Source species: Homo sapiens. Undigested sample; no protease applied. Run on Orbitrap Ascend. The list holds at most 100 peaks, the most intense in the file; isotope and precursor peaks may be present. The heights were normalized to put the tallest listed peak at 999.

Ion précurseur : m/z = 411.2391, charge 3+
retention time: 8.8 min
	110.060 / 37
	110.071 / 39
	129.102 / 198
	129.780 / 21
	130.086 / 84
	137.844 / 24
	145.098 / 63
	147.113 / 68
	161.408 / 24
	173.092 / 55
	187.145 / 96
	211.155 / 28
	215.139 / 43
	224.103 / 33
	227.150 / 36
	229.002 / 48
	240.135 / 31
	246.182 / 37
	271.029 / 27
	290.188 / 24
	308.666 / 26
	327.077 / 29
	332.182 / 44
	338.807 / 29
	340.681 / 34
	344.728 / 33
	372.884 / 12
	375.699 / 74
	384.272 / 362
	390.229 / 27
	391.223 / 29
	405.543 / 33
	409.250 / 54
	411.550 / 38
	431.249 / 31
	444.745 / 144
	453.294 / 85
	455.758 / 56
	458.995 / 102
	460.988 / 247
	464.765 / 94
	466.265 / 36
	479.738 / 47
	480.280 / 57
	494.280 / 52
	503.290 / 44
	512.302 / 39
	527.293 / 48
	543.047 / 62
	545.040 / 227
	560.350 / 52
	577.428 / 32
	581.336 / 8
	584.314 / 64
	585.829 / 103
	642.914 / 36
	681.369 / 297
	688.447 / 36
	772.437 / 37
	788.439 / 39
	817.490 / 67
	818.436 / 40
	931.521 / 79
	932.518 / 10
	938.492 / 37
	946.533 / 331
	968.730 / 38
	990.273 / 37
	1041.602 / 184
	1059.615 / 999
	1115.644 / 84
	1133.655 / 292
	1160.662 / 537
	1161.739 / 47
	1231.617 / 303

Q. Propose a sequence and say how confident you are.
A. ATLEEKRKEK (0.99)

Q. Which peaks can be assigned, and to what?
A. y1 147.113, y4 560.350, y5 688.447, y5^2+ 344.728, y6 817.490, y6^2+ 409.250, y7 946.533, y8 1059.615, y9 1160.662, b2 173.092, y1-H2O 129.102, y1-NH3 130.086, y7-H2O^2+ 464.765, y8-H2O 1041.602, a2 145.098

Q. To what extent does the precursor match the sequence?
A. m/z (calc) = 411.2383; error = +1.8 ppm.

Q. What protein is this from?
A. Large ribosomal subunit protein uL13 (RPL13A, P40429), residues 154 to 163; the same sequence is also encoded elsewhere (other genes: 1).

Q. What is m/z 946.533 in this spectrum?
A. The identity of the m/z 946.533 peak is y7: the last 7 residues (EEKRKEK), charge 1+.

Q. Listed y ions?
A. y1, y4, y5, y6, y7, y8 and y9.